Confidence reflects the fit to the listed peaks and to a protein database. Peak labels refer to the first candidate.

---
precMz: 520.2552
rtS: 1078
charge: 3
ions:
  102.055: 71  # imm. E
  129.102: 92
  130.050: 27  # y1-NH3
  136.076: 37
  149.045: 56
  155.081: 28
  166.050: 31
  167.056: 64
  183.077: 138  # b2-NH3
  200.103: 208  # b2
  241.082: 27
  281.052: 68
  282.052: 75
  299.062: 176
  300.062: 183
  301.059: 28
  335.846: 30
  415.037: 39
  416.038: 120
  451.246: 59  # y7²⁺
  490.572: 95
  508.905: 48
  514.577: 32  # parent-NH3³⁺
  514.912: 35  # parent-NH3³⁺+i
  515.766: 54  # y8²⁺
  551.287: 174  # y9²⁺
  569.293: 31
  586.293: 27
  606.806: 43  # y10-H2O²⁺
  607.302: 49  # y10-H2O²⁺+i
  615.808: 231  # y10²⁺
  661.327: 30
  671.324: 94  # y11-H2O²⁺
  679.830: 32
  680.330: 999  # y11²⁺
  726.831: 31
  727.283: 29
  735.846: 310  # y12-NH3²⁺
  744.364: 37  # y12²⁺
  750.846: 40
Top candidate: AQEEAEAEERRLQ
Reliability: firm
Alternatives: none close
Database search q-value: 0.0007
Neutral mass: 1557.744 Da
Residues whose order the peaks leave open: A7-Q13

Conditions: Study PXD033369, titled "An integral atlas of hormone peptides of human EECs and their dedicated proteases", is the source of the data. Organism(s): Homo sapiens. The sample: genotype: wild type. The peptides were analyzed without enzymatic digestion. The mass spectrometer used for acquisition was Orbitrap Exploris 480.